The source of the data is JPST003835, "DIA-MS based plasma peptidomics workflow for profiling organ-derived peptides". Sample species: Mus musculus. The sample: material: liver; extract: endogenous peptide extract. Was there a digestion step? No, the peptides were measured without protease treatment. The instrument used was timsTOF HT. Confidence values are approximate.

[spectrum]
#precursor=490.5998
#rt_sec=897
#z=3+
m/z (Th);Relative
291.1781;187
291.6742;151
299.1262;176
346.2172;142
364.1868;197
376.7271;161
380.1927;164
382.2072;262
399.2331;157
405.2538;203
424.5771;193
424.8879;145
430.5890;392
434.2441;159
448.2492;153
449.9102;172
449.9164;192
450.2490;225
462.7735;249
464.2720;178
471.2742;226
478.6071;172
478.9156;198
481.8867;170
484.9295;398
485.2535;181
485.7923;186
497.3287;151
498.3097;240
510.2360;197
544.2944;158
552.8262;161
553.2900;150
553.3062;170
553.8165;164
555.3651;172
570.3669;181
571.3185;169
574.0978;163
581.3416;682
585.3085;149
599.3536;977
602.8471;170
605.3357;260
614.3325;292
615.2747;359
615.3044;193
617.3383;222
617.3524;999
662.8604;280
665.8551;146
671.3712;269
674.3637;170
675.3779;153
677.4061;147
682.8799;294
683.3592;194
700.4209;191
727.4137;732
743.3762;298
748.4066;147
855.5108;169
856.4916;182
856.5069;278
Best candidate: (+42.01)-SIRVTQKSYKMS
Match probability: 99%
Runners-up: none in contention
Modified residues: acetylation on the N-terminus; Intensity explained: 47%; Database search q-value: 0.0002; Neutral mass: 1468.778 Da
Peak identities: 291.18 b5-H2O++, 382.21 b3-NH3+, 399.23 b3+, 462.77 b8-H2O++, 484.93 precursor-NH3+++, 498.31 b4+, 510.24 y4-H2O+, 544.29 b9-H2O++, 553.31 b9++, 581.34 b5-H2O+, 599.35 b5+, 605.34 y10-H2O++, 614.33 y10++, 615.27 y5+, 617.35 b10++, 674.36 b11-NH3++, 682.88 b11++, 727.41 b6+, 743.38 y6+, 855.51 b7+